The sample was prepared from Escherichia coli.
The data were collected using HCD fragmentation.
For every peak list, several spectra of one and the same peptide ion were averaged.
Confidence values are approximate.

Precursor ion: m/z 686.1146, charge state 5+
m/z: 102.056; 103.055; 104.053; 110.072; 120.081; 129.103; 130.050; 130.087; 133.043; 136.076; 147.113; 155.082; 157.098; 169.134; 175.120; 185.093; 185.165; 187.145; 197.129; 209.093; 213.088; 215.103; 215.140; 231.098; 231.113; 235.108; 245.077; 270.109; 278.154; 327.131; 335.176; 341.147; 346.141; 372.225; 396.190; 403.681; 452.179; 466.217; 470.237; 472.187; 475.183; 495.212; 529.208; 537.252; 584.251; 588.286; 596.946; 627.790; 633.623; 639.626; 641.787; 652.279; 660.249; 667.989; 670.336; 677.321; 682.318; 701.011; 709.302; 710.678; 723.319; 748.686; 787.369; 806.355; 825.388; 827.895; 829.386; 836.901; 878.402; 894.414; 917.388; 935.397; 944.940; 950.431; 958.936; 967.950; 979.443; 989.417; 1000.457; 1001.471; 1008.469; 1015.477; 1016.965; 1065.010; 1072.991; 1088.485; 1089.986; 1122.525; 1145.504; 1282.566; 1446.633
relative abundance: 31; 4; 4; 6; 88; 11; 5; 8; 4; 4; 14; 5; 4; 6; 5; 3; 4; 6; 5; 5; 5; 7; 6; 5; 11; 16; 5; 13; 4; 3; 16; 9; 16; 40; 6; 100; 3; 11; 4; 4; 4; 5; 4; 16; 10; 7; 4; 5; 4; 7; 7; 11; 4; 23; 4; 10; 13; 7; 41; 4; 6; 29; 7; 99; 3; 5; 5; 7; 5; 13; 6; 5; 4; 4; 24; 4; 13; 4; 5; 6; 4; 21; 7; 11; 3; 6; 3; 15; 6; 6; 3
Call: SPERPDFC[+57.0215]VGHYKVDEIVDFTEPGDAMGMK [firm]
Explained intensity: 74%
Order not fixed by the main ion series: S1-P2, E3-R4, P5-D6, F20-T21
Marked peaks: y_8++ at 403.681, y_8 at 806.355, Imm-F at 120.081, y_7 at 709.302, Imm-E at 102.056, b_19+++ at 748.686, b_16++ at 958.936, b_17++ at 1015.477, y_5 at 537.252, y_3 at 335.176, b_19++ at 1122.525, y_1 at 147.113, b_6 at 682.318, b_15++ at 894.414, internal-PGD at 270.109, y_1-H2O at 129.103, y_4 at 466.217, b_18++ at 1065.010, y_6 at 652.279, b_17+++ at 677.321, internal-PGDA at 341.147, y_1-NH3 at 130.087, b_11++ at 641.787, internal-VD at 215.103, b_13++ at 787.369, b_14++ at 836.901, b_16+++ at 639.626, b_10 at 1145.504, b_11 at 1282.566, b_9 at 1088.485, b_12++ at 723.319, y_9-H2O at 917.388, Imm-H at 110.072, internal-TE at 231.098, internal-DE at 245.077, b_7 at 829.386, b_8++ at 495.212, y_9 at 935.397, internal-PG at 155.082, internal-PD at 213.088, b_14-H2O++ at 827.895, Imm-M at 104.053, b_4 at 470.237, internal-PGDAM at 472.187, Imm-Y at 136.076, y_2 at 278.154, Imm-C(cam) at 133.043, b_16-NH3++ at 950.431, a_2 at 157.098, b_8 at 989.417, internal-PGDAMG at 529.208, b_2 at 185.093, y_19++ at 1072.991